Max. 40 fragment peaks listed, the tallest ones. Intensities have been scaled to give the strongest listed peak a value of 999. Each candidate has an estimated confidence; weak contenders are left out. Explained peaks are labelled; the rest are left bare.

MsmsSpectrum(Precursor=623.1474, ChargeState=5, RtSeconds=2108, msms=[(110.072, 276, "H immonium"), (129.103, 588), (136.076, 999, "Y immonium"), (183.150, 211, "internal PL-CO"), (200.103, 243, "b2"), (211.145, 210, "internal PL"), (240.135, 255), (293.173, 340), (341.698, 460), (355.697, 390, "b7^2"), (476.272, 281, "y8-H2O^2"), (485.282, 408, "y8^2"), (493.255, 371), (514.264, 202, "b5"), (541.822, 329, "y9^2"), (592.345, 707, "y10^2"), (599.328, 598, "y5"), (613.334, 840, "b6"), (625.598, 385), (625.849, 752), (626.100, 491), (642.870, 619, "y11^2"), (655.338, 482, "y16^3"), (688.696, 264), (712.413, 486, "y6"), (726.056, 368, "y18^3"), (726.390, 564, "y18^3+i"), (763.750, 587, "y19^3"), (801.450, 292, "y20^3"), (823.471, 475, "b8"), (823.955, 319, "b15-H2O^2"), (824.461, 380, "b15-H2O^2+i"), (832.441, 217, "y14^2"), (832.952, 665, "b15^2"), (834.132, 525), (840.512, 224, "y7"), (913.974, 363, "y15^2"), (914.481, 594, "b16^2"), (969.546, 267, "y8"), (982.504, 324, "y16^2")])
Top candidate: AQEKGVPLILVHYDTYTTIEKISHLSR
Reliability: secure
Close rivals: none close
Formula: C141H227N37O42
Precursor mass error: +7.8 ppm
Matched intensity: 74%
Bonds covered: 17 of 26
From protein: DRTGG domain-containing protein (SAMN02745219_01242, A0A1M6EMC6)
Protein positions: 292-318
Residues whose order the peaks leave open: A1-Q2, E3-G5, L10-V11, D14-T15, S23-R27

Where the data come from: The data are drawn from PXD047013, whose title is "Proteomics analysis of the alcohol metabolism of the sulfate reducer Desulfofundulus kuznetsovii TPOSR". Sample: Desulfofundulus sp. TPOSR. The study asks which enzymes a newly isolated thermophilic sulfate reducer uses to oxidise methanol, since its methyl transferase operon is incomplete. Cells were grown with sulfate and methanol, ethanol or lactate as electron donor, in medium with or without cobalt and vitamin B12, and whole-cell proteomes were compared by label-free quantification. The sample: strain: TPOSR (DSM 110707); genome: GCF_011393055.1; material: cells; treatment: lactate (20 mM) as electron donor; time: mid-exponential phase. The proteins were cleaved with trypsin. How were the spectra acquired? On Orbitrap Exploris 480, using HCD.